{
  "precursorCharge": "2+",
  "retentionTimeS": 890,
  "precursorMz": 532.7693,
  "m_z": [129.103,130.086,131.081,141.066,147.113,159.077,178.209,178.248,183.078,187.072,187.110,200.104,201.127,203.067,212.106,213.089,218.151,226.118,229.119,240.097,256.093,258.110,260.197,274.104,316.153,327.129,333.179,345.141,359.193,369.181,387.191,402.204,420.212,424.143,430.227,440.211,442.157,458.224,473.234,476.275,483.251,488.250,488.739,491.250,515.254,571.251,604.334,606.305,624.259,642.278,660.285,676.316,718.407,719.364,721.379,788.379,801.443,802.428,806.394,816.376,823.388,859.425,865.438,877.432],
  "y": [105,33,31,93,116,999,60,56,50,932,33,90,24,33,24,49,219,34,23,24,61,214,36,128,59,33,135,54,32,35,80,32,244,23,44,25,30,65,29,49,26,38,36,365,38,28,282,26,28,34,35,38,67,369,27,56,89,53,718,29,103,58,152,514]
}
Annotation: 147.113 y1+ +K, 260.197 y2+ +I, 476.275 y4+ +SE, 718.407 y6+ +EL, 865.438 y7+ +M(ox), 200.104 b2+ +AQ, 129.103 y1-H2O+, 130.086 y1-NH3+, 801.443 y7-CH4SO+, 488.250 y8-H2O++, 488.739 y8-NH3++, 183.078 b2-NH3+, 571.251 b5-H2O+
Best candidate: AQM(ox)ELSEIK (good, 90%)
Mods: oxidation on M3 | Theoretical neutral mass: 1063.5220 Da | Mass error: +2.0 ppm | Intensity explained: 12% | Source protein: Uncharacterized protein (I4F81_012116, A0ACC3CIN9) | Protein positions: 175-183

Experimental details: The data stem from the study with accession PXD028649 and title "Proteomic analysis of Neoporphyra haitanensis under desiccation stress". Origin (species): Pyropia haitanensis. The study asks how the intertidal red alga Neoporphyra haitanensis responds at the protein level to desiccation and rehydration cycling. Thalli were air-dried to set relative water contents and then rehydrated. These runs compare fully hydrated thalli with thalli dried to 5% relative water content, using label-free proteomics. Sample conditions: material: thalli; treatment: hydrated (control). Cleavage enzyme: trypsin. The peptide ions were fragmented by HCD; the mass spectrometer was Orbitrap Fusion Lumos.